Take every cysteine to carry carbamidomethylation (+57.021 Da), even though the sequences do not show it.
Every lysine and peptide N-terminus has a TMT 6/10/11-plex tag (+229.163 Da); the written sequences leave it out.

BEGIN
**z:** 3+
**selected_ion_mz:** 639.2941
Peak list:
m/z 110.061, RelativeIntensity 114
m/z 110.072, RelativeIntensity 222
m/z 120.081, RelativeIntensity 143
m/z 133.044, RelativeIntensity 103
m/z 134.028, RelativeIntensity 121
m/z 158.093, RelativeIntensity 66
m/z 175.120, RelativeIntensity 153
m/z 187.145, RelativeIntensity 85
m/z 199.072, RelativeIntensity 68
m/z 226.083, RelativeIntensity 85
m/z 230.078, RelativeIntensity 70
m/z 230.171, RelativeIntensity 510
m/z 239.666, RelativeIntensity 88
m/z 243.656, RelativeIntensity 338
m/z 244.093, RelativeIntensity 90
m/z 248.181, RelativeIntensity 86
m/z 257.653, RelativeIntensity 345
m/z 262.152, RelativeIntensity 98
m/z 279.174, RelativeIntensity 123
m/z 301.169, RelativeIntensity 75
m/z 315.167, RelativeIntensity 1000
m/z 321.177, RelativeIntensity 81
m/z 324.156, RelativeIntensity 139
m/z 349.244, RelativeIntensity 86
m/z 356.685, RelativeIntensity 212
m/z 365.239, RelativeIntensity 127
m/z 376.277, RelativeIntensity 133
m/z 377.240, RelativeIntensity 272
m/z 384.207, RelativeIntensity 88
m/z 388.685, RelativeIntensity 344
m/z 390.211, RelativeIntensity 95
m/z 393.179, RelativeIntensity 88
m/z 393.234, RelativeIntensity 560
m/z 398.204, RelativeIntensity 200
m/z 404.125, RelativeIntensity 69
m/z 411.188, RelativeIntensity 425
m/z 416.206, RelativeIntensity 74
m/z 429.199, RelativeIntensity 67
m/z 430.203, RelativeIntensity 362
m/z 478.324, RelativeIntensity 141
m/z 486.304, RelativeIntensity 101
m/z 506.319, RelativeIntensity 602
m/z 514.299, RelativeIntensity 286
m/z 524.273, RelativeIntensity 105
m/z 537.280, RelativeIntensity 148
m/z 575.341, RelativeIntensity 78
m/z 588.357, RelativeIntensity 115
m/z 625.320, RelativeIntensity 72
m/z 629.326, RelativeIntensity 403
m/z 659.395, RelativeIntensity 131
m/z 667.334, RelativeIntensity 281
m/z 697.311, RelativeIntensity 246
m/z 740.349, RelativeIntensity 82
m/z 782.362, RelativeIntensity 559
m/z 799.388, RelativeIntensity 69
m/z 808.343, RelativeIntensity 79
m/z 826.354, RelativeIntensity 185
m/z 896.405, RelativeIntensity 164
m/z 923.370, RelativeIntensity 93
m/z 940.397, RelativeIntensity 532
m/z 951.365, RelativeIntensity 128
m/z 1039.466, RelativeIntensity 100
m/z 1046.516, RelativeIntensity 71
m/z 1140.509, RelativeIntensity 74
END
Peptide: FHN(deam)M(ox)TVNECFQSR
Match probability: 0.99
Not ruled out: none in contention
Precursor mass error: +2.6 ppm
Matched intensity: 51%
Backbone bonds with an ion: 12 of 12
Source protein: Osmosensitive cation channel TMEM63C (Tmem63c, Q8CBX0)
Measured neutral mass: 1914.860 Da
Residues whose order the peaks leave open: none
Assignments: 110.072 (immonium H); 120.081 (immonium F); 133.044 (immonium C(cam)); 158.093 (y1-NH3); 175.120 (y1); 226.083 (int(NE-H2O)); 230.171 (whole tag); 244.093 (int(NE)); 257.653 (b2²⁺); 262.152 (y2); 315.167 (b3²⁺); 349.244 (a1); 377.240 (b1); 388.685 (b4²⁺); 390.211 (y3); 404.125 (int(NEC)); 430.203 (b5-H2O²⁺); 486.304 (a2); 514.299 (b2); 537.280 (y4); 629.326 (b3); 697.311 (y5); 808.343 (y6-H2O); 826.354 (y6); 923.370 (y7-NH3); 940.397 (y7); 1039.466 (y8); 1140.509 (y9)

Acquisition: Sampled organism(s): Mus musculus. The study examines signaling changes underlying beta-cell dysfunction in obese diabetic db/db mice and their recovery toward a normal phenotype when moved from a hyperglycemic to a euglycemic environment. Pancreatic islets from db/db and wild-type mice were profiled by TMT-based quantitative phosphoproteomics and sialylated N-glycopeptide proteomics. Recorded for this sample: strain: C57BL/6J; material: pancreatic islets.